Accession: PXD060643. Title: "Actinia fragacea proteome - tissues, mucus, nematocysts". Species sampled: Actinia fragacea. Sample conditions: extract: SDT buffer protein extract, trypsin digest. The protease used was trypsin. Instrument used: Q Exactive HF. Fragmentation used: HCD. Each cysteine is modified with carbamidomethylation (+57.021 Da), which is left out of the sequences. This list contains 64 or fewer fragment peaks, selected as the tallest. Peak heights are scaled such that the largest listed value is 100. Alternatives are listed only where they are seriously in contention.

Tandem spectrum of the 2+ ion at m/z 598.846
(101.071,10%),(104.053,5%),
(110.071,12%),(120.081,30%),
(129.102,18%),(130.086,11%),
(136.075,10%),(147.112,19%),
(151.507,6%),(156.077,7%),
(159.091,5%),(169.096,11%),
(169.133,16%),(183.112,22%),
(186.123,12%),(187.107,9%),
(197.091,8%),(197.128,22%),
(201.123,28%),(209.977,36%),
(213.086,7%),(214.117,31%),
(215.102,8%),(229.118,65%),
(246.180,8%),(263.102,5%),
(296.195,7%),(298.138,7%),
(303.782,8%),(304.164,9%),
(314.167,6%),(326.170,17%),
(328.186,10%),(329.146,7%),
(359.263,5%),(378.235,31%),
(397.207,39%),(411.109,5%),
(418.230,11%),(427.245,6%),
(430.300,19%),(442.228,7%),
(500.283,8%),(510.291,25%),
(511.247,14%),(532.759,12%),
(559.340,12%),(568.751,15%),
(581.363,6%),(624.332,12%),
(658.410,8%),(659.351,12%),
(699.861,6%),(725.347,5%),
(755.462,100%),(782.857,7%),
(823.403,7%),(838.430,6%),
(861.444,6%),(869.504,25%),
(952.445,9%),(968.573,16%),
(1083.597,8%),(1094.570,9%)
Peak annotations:
  147.112 y1 +K
  246.180 y2 +V
  359.263 y3 +I
  430.300 y4 +A
  559.340 y5 +E
  658.410 y6 +V
  755.462 y7 +P
  378.235 y7 2+
  869.504 y8 +N
  968.573 y9 +V
  1083.597 y10 +D
  229.118 b2 +LD
  328.186 b3 +V
  442.228 b4 +N
  838.430 b8
  129.102 y1-H2O
  130.086 y1-NH3
  201.123 a2
  169.133 PV-CO internal
  186.123 VN-CO internal
  187.107 DV-CO internal
  197.128 PV internal
  214.117 VN internal
  215.102 DV internal
  314.167 EAI internal
  326.170 PVE internal
  329.146 DVN internal
  397.207 PVEA internal
  510.291 PVEAI internal
Suggested sequence: LDVNPVEAIVK - 0.99
Intensity explained: 62% | Cleavages seen: 10 of 10 | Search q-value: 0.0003 | Precursor neutral mass: 1195.677 Da | Order taken from the database: none